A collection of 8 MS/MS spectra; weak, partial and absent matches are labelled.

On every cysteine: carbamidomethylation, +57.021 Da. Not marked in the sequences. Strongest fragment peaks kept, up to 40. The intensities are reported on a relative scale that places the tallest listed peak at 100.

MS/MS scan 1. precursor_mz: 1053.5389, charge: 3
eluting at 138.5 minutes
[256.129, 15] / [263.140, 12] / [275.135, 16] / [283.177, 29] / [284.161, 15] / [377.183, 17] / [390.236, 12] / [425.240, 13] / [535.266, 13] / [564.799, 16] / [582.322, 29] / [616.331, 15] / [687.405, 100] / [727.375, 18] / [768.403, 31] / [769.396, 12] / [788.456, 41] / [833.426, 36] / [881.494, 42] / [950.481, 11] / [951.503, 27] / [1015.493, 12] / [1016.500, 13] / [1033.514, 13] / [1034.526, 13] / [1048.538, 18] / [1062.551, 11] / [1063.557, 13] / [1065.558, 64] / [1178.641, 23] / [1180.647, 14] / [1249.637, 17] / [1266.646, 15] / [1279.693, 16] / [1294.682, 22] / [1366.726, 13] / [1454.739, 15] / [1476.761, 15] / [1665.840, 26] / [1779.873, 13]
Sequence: QAPGKGLEWIGEINPDSSTINYTPSLKDK (0.90)
Molecular formula: C140H220N36O47; Monoisotopic mass: 3157.5932 Da; Precursor error: +0.5 ppm
Peak identities:
[256.129, 15] none / [263.140, 12] none / [275.135, 16] none / [283.177, 29] PGK internal / [284.161, 15] none / [377.183, 17] none / [390.236, 12] y3 / [425.240, 13] none / [535.266, 13] none / [564.799, 16] none / [582.322, 29] PGKGLE internal / [616.331, 15] none / [687.405, 100] y6 / [727.375, 18] y13++ / [768.403, 31] none / [769.396, 12] none / [788.456, 41] y7 / [833.426, 36] y15++ / [881.494, 42] none / [950.481, 11] b9-NH3 / [951.503, 27] y8 / [1015.493, 12] none / [1016.500, 13] none / [1033.514, 13] none / [1034.526, 13] none / [1048.538, 18] y9-NH3 / [1062.551, 11] none / [1063.557, 13] b10-NH3 / [1065.558, 64] y9 / [1178.641, 23] y10 / [1180.647, 14] none / [1249.637, 17] b12-NH3 / [1266.646, 15] b12 / [1279.693, 16] y11 / [1294.682, 22] none / [1366.726, 13] y12 / [1454.739, 15] none / [1476.761, 15] b14-NH3 / [1665.840, 26] y15 / [1779.873, 13] y16

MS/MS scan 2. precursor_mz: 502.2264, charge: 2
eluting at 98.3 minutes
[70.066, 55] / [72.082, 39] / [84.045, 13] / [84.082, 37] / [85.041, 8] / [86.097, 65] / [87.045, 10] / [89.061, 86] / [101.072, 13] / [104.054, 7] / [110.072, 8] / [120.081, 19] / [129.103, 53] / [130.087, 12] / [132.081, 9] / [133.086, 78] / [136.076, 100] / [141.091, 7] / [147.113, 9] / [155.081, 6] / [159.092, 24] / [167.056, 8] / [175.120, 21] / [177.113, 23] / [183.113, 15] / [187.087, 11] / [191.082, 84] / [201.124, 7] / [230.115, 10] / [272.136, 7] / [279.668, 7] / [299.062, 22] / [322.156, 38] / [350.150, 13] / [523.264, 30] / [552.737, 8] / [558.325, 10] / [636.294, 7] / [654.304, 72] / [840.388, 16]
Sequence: YWMSW[Trp->Kynurenin]AR (0.85)
Molecular formula: C47H62N12O11S; Monoisotopic mass: 1002.4382 Da; Precursor error: +0.1 ppm; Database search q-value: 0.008
Peak identities:
[70.066, 55] none / [72.082, 39] none / [84.045, 13] none / [84.082, 37] none / [85.041, 8] none / [86.097, 65] none / [87.045, 10] none / [89.061, 86] none / [101.072, 13] none / [104.054, 7] immonium M / [110.072, 8] none / [120.081, 19] none / [129.103, 53] none / [130.087, 12] none / [132.081, 9] none / [133.086, 78] none / [136.076, 100] immonium Y / [141.091, 7] none / [147.113, 9] none / [155.081, 6] none / [159.092, 24] immonium W / [167.056, 8] none / [175.120, 21] y1 / [177.113, 23] none / [183.113, 15] none / [187.087, 11] none / [191.082, 84] none / [201.124, 7] none / [230.115, 10] none / [272.136, 7] none / [279.668, 7] none / [299.062, 22] none / [322.156, 38] a2 / [350.150, 13] b2 / [523.264, 30] y4 / [552.737, 8] none / [558.325, 10] none / [636.294, 7] y5-H2O / [654.304, 72] y5 / [840.388, 16] y6

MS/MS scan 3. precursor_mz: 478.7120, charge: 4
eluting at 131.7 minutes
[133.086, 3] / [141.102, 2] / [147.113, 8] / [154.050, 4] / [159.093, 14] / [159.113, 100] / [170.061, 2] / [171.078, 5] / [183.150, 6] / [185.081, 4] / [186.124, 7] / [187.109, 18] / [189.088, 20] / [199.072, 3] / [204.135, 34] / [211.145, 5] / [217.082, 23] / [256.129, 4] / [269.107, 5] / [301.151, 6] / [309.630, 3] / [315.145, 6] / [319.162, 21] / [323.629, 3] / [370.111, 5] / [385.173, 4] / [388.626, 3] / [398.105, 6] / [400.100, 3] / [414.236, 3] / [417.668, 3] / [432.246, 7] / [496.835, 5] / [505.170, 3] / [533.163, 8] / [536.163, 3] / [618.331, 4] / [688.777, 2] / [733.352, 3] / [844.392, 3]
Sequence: no confident match

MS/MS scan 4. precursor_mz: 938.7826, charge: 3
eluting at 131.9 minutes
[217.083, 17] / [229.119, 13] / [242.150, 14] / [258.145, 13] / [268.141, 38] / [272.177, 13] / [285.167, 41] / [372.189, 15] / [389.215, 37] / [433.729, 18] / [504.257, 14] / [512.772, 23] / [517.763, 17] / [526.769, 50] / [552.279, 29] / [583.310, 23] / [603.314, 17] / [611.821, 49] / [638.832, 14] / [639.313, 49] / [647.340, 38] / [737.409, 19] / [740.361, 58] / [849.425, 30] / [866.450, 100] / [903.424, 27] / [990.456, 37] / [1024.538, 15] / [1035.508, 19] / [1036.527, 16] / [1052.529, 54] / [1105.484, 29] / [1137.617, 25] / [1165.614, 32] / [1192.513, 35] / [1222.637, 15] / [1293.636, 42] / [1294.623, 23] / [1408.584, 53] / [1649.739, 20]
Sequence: QRPGQGLEWIGMIHPDSGSTNYNEK (0.50); alternatively QRPGQGLEWIGMIHPNSGSTNYNEK picked at isotope +1 (0.40)
The evidence is split between these peptides.
Peak identities, taking the likeliest candidate:
[217.083, 17] none / [229.119, 13] none / [242.150, 14] none / [258.145, 13] y2-H2O / [268.141, 38] b2-NH3 / [272.177, 13] none / [285.167, 41] b2 / [372.189, 15] y3-H2O / [389.215, 37] none / [433.729, 18] b8++ / [504.257, 14] none / [512.772, 23] none / [517.763, 17] b9-H2O++ / [526.769, 50] b9++ / [552.279, 29] none / [583.310, 23] b10++ / [603.314, 17] b11-NH3++ / [611.821, 49] b11++ / [638.832, 14] none / [639.313, 49] none / [647.340, 38] none / [737.409, 19] b7 / [740.361, 58] none / [849.425, 30] b8-NH3 / [866.450, 100] b8 / [903.424, 27] none / [990.456, 37] none / [1024.538, 15] a9 / [1035.508, 19] b9-NH3 / [1036.527, 16] none / [1052.529, 54] b9 / [1105.484, 29] none / [1137.617, 25] a10 / [1165.614, 32] b10 / [1192.513, 35] none / [1222.637, 15] b11 / [1293.636, 42] none / [1294.623, 23] none / [1408.584, 53] none / [1649.739, 20] y15

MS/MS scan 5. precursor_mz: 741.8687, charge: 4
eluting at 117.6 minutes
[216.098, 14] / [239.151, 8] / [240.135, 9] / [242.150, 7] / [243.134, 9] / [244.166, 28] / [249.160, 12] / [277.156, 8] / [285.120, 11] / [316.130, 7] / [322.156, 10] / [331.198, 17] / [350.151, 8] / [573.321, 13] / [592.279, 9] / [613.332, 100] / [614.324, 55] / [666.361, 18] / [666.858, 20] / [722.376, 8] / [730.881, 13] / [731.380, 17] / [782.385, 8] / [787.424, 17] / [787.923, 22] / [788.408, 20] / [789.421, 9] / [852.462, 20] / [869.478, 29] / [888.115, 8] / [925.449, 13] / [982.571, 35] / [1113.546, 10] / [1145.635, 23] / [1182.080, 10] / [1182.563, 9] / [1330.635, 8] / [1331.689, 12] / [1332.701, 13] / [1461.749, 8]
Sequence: unknown

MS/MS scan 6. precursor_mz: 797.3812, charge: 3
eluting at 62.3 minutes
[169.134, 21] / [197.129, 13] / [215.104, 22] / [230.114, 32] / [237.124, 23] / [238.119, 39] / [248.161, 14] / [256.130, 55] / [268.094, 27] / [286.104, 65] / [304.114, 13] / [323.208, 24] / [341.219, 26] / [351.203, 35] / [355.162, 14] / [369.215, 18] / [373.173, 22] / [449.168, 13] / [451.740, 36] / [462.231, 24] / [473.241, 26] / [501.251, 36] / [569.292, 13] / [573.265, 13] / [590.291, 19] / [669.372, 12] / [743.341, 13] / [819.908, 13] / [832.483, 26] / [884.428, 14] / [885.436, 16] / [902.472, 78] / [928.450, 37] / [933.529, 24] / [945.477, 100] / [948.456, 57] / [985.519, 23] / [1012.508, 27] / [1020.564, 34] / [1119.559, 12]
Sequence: VDGTPVTQGMETTQPSK[Carbamyl]QSNNK (0.40)
Peak identities:
[169.134, 21] none / [197.129, 13] none / [215.104, 22] b2 / [230.114, 32] none / [237.124, 23] none / [238.119, 39] GTP-H2O internal / [248.161, 14] none / [256.130, 55] GTP internal / [268.094, 27] none / [286.104, 65] none / [304.114, 13] none / [323.208, 24] none / [341.219, 26] none / [351.203, 35] none / [355.162, 14] b4-H2O / [369.215, 18] none / [373.173, 22] b4 / [449.168, 13] none / [451.740, 36] none / [462.231, 24] y4 / [473.241, 26] y8++ / [501.251, 36] none / [569.292, 13] b6 / [573.265, 13] y5-NH3 / [590.291, 19] y5 / [669.372, 12] none / [743.341, 13] none / [819.908, 13] none / [832.483, 26] none / [884.428, 14] none / [885.436, 16] none / [902.472, 78] none / [928.450, 37] y8-NH3 / [933.529, 24] none / [945.477, 100] y8 / [948.456, 57] none / [985.519, 23] none / [1012.508, 27] none / [1020.564, 34] none / [1119.559, 12] none

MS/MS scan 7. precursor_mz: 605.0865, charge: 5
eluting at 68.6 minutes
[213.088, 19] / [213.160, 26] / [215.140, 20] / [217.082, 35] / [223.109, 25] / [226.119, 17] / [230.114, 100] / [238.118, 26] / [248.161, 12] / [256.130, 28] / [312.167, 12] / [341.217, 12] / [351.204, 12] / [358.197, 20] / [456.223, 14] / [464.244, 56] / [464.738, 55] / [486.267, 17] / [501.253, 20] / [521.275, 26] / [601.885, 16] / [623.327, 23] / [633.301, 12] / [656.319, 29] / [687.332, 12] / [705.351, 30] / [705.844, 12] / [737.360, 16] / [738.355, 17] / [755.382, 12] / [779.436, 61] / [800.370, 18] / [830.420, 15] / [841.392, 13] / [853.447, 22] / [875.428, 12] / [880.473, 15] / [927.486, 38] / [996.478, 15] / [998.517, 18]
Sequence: KNWVERN[Deamidated]SYSCSVVHEGLHN[Deamidated]HHTTK (0.70); alternatively KN[Deamidated]WVERNSYSCSVVHEGLHN[Deamidated]HHTTK (0.15)
Localization is not certain.
Peak identities, taking the likeliest candidate:
[213.088, 19] none / [213.160, 26] none / [215.140, 20] none / [217.082, 35] none / [223.109, 25] none / [226.119, 17] b2-NH3 / [230.114, 100] none / [238.118, 26] none / [248.161, 12] y2 / [256.130, 28] none / [312.167, 12] y5++ / [341.217, 12] none / [351.204, 12] none / [358.197, 20] none / [456.223, 14] b7-NH3++ / [464.244, 56] none / [464.738, 55] b7++ / [486.267, 17] y4 / [501.253, 20] none / [521.275, 26] none / [601.885, 16] none / [623.327, 23] y5 / [633.301, 12] b10++ / [656.319, 29] y11++ / [687.332, 12] none / [705.351, 30] none / [705.844, 12] y12++ / [737.360, 16] none / [738.355, 17] y6 / [755.382, 12] y13++ / [779.436, 61] none / [800.370, 18] b20+++ / [830.420, 15] none / [841.392, 13] none / [853.447, 22] none / [875.428, 12] none / [880.473, 15] none / [927.486, 38] none / [996.478, 15] none / [998.517, 18] none

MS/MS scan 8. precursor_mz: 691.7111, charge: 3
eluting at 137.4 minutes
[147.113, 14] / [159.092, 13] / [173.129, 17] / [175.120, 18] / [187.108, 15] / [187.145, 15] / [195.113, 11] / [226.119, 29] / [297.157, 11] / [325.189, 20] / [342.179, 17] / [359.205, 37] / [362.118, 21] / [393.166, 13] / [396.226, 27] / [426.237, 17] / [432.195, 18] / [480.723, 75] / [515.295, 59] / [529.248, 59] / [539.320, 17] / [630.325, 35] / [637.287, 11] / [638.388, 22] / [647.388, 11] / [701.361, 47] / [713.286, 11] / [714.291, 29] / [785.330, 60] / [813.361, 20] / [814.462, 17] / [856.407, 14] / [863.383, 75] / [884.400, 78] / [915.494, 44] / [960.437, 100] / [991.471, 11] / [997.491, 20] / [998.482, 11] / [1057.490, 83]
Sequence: SPQLLVYDAKTLVEGVPSR picked at isotope +1 (0.70)
Peak identities:
[147.113, 14] none / [159.092, 13] none / [173.129, 17] none / [175.120, 18] y1 / [187.108, 15] none / [187.145, 15] none / [195.113, 11] none / [226.119, 29] none / [297.157, 11] none / [325.189, 20] none / [342.179, 17] y3-NH3 / [359.205, 37] y3 / [362.118, 21] none / [393.166, 13] none / [396.226, 27] none / [426.237, 17] b4 / [432.195, 18] none / [480.723, 75] none / [515.295, 59] y5 / [529.248, 59] none / [539.320, 17] b5 / [630.325, 35] none / [637.287, 11] none / [638.388, 22] b6 / [647.388, 11] none / [701.361, 47] none / [713.286, 11] none / [714.291, 29] none / [785.330, 60] none / [813.361, 20] none / [814.462, 17] none / [856.407, 14] none / [863.383, 75] none / [884.400, 78] none / [915.494, 44] none / [960.437, 100] none / [991.471, 11] none / [997.491, 20] none / [998.482, 11] none / [1057.490, 83] none

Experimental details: Peptides were generated by digestion with trypsin. Instrument: Q Exactive HF, HCD.